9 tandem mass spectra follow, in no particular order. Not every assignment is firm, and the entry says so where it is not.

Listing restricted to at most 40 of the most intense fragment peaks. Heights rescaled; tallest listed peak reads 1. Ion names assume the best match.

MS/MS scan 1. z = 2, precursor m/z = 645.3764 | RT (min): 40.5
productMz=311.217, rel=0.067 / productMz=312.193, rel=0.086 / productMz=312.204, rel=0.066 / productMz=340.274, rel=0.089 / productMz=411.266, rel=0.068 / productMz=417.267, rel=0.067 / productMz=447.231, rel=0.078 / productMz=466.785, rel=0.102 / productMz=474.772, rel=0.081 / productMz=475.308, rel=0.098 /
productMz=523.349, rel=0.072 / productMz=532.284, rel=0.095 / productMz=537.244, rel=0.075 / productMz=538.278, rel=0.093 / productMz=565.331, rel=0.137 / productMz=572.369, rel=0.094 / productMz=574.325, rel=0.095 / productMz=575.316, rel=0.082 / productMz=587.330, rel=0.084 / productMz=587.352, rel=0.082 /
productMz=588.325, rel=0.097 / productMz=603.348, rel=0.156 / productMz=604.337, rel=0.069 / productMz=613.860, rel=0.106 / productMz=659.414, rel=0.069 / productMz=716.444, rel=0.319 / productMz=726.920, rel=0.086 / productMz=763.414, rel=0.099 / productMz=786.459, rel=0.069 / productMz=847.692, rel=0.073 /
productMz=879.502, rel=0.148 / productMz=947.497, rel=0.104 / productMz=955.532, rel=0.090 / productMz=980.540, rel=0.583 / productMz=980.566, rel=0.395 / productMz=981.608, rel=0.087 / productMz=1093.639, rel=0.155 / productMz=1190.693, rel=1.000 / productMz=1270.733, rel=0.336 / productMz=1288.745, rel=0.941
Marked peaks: 603.348 is y_6, 716.444 is y_7, 879.502 is y_8, 980.540 is y_9, 1093.639 is y_10, 1190.693 is y_11, 411.266 is b_4, 574.325 is b_5, 587.330 is y_11-NH3++, 955.532 is b_9-H2O, 312.193 is PIT internal
Candidates, best first:
  VPITYLQSAVAK (near certain, 99%)
Calculated monoisotopic mass: 1288.7391 Da | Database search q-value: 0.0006

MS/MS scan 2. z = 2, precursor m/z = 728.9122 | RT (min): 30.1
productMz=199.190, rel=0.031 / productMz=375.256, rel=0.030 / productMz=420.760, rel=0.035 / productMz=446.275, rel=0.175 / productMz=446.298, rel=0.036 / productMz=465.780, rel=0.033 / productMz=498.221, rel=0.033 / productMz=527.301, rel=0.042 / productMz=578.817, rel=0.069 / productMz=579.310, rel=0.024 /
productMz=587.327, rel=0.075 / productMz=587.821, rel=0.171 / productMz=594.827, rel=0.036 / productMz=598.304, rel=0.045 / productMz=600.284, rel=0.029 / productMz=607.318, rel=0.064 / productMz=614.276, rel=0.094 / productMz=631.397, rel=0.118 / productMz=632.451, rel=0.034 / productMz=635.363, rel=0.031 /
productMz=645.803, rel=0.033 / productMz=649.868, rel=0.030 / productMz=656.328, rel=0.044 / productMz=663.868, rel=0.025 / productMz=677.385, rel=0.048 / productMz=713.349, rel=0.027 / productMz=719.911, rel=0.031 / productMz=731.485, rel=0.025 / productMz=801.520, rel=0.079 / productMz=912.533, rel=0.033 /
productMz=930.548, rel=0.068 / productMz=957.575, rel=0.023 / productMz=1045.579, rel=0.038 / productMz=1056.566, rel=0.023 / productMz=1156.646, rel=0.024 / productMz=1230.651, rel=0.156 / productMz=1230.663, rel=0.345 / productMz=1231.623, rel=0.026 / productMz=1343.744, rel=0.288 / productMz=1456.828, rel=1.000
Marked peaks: 446.275 is y_4, 631.397 is y_5, 930.548 is y_8, 465.780 is y_8++, 1045.579 is y_9, 587.327 is y_10++, 1230.651 is y_11, 1343.744 is y_12, 656.328 is b_6, 912.533 is y_8-H2O, 578.817 is y_10-NH3++, 607.318 is y_11-NH3++, 663.868 is y_12-NH3++, 719.911 is precursor-H2O++, 1456.828 is precursor
Candidates, best first:
  IIGQDEAVK[Carbamidomethyl]AISR (likely, 75%)

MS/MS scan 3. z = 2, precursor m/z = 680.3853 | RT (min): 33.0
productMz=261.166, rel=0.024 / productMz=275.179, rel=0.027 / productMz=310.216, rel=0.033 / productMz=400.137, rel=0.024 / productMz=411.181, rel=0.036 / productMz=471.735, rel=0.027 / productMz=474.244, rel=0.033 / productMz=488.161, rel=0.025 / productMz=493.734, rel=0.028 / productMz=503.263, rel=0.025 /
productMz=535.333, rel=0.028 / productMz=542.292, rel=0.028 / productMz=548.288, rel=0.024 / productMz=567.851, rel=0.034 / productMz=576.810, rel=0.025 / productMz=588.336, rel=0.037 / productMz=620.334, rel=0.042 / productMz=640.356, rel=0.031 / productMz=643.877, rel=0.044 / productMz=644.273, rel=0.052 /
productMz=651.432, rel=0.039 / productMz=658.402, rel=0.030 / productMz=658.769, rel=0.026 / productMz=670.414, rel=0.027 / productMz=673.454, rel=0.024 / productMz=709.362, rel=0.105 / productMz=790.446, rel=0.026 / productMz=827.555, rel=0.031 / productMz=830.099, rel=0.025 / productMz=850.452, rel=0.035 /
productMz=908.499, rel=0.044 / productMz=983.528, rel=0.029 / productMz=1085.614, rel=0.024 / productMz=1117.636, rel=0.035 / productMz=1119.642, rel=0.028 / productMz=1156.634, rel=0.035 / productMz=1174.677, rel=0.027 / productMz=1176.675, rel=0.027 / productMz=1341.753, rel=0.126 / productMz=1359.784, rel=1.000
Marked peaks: 709.362 is y_7, 1117.636 is y_11, 1085.614 is b_10, 1156.634 is y_12-H2O, 535.333 is b_5-NH3
Candidates, best first:
  K[Carbamidomethyl]GPLVVFGTEGAK (long shot, 20%)
  [Carbamidomethyl]-KGPLVVFGTEGAK (long shot, 15%)

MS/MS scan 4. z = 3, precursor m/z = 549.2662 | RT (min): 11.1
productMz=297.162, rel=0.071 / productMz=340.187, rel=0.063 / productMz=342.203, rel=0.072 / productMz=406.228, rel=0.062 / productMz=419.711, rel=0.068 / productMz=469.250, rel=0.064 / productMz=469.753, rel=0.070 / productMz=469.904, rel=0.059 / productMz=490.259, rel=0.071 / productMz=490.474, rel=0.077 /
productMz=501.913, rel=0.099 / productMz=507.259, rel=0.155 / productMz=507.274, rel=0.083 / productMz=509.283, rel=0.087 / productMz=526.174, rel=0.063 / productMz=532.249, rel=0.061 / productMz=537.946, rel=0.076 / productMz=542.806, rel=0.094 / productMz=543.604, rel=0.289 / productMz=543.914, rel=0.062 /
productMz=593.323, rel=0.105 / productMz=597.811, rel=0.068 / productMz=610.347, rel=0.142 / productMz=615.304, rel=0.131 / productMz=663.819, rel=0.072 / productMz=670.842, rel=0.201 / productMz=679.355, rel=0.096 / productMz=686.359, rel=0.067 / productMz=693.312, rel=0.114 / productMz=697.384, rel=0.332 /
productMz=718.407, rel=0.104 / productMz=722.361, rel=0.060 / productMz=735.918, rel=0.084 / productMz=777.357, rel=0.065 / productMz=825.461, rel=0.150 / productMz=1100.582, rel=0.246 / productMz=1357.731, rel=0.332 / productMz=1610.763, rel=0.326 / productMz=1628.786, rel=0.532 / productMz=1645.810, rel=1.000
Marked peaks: 610.347 is y_4, 697.384 is y_5, 1100.582 is y_8, 615.304 is y_9++, 1357.731 is y_10, 679.355 is y_10++, 693.312 is b_5, 593.323 is y_4-NH3, 297.162 is y_4-NH3++, 340.187 is y_5-H2O++, 670.842 is y_10-NH3++, 543.604 is precursor-NH3+++, 1645.810 is precursor
Candidates, best first:
  C[Carbamidomethyl]QKEFQQSQH[Carbamidomethyl]LR (long shot, 35%)

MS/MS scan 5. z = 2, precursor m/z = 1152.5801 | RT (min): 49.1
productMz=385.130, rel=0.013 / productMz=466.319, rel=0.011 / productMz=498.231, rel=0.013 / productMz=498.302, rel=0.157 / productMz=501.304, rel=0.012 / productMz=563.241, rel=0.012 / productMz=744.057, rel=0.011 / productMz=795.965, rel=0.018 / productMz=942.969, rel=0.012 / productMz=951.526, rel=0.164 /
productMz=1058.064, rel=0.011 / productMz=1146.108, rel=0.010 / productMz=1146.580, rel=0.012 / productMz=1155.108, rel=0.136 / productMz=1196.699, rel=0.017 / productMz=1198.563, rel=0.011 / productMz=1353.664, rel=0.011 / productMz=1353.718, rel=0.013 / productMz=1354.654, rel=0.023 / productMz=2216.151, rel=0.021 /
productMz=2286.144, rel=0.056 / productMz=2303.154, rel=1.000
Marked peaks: 498.302 is y_5, 951.526 is y_9, 385.130 is b_3, 1353.664 is b_12
Candidates, best first:
  SHC[Carbamidomethyl]IAEVEKDAIPENLPPLTA (toss-up, 60%)

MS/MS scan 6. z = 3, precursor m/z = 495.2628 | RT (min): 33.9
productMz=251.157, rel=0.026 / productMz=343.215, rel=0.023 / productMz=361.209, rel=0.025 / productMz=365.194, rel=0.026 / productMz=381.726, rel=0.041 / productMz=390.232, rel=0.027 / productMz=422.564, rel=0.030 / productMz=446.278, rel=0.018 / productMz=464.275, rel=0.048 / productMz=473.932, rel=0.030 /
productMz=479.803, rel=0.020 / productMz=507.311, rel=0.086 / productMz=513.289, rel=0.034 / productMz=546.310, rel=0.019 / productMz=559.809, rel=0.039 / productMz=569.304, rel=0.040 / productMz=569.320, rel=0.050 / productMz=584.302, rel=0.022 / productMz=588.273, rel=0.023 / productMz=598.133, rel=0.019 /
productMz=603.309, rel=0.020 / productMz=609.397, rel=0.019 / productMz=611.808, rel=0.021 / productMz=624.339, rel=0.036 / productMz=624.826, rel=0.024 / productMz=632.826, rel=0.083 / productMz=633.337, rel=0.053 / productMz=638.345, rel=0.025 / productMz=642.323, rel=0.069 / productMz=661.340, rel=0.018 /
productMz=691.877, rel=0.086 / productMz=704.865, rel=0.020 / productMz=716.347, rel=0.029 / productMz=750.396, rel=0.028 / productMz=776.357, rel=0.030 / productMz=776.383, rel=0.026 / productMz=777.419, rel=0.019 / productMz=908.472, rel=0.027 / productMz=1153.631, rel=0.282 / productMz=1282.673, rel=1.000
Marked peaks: nothing assigned
Candidates, best first: not identified

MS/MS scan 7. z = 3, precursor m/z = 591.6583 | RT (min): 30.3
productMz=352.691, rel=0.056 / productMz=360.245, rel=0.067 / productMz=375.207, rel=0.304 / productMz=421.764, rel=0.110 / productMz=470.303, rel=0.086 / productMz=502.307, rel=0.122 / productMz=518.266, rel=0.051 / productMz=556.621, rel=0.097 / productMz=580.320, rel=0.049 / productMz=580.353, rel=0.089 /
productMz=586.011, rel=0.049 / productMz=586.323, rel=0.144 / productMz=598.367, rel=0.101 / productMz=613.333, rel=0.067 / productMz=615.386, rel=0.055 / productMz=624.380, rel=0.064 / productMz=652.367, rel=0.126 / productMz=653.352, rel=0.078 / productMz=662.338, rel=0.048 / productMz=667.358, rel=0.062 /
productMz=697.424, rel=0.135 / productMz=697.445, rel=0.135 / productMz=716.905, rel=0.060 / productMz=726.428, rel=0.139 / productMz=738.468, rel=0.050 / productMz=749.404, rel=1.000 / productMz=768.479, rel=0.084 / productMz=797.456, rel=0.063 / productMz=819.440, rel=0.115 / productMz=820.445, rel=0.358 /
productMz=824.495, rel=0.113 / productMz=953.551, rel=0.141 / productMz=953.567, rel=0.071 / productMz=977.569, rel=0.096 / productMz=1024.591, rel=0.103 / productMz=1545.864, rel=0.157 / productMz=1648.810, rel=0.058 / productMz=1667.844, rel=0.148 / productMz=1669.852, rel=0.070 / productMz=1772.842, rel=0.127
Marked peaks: 360.245 is y_2, 749.404 is y_5, 375.207 is y_5++, 820.445 is y_6, 1545.864 is y_13, 598.367 is b_5, 697.424 is b_6, 768.479 is b_7, 953.551 is b_9, 1024.591 is b_10, 580.353 is b_5-H2O, 470.303 is IKEV internal
Candidates, best first:
  NLIKEVAGQAPYEK[Carbamidomethyl]R (long shot, 35%)

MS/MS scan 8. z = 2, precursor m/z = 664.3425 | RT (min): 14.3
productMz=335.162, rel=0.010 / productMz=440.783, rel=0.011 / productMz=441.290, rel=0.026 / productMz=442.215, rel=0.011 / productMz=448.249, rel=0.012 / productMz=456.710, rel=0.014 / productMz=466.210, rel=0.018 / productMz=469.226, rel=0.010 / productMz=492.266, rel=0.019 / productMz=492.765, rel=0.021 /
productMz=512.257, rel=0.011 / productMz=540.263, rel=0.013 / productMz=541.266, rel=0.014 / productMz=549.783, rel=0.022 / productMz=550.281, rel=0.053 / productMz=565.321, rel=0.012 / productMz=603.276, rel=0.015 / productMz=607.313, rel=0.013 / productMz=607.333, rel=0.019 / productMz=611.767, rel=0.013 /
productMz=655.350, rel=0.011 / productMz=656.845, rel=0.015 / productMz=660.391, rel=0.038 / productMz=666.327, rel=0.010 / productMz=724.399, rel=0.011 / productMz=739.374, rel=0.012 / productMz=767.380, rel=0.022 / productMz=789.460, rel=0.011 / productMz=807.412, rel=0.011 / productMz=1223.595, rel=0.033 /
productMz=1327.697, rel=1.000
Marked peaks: 660.391 is y_5, 492.266 is y_7++, 549.783 is y_8++, 767.380 is b_6, 541.266 is y_8-NH3++, 739.374 is a_6, 655.350 is precursor-H2O++, 492.765 is y_7++ 13C
Candidates, best first:
  TKDH[Carbamidomethyl]EVLIC[Carbamidomethyl]R (long shot, 25%)
  TKDHE[Carbamidomethyl]VLIC[Carbamidomethyl]R (long shot, 10%)

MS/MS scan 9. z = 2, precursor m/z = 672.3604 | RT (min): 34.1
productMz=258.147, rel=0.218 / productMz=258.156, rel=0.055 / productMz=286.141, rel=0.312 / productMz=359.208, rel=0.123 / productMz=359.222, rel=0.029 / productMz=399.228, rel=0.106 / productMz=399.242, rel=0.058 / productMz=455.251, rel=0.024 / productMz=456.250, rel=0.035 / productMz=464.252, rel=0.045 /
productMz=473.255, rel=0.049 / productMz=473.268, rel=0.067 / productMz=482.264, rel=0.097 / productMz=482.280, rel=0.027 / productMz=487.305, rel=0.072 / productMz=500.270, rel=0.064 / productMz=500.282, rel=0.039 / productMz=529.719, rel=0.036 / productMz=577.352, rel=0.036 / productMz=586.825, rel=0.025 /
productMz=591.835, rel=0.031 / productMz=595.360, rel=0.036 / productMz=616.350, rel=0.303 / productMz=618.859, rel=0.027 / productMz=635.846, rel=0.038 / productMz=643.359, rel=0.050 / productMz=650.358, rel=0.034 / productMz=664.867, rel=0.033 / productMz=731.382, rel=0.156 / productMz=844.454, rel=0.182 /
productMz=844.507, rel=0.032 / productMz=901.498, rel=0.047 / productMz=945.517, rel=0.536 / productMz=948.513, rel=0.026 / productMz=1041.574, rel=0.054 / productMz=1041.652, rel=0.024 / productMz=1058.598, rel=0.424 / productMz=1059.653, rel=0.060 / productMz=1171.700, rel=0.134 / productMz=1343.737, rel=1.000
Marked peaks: 359.208 is y_3, 487.305 is y_4, 616.350 is y_5, 731.382 is y_6, 844.454 is y_7, 945.517 is y_8, 473.255 is y_8++, 1058.598 is y_9, 1171.700 is y_10, 286.141 is b_2, 399.228 is b_3, 500.270 is b_4, 464.252 is y_8-H2O++, 1041.574 is y_9-NH3, 482.264 is b_4-H2O, 595.360 is b_5-H2O, 258.147 is a_2, 1343.737 is precursor
Candidates, best first:
  [Carbamidomethyl]-DLLTLDEKSPR (toss-up, 50%)
  D[Carbamidomethyl]LLTLDEKSPR (long shot, 20%)

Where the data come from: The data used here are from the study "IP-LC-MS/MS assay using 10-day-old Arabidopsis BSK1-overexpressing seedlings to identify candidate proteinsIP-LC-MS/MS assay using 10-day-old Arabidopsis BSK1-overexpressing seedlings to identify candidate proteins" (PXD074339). Species of origin: Arabidopsis thaliana. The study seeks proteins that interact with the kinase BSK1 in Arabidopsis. The protein sample was treated with trypsin for digestion. Mass spectrometer timsTOF Pro, fragmentation CID.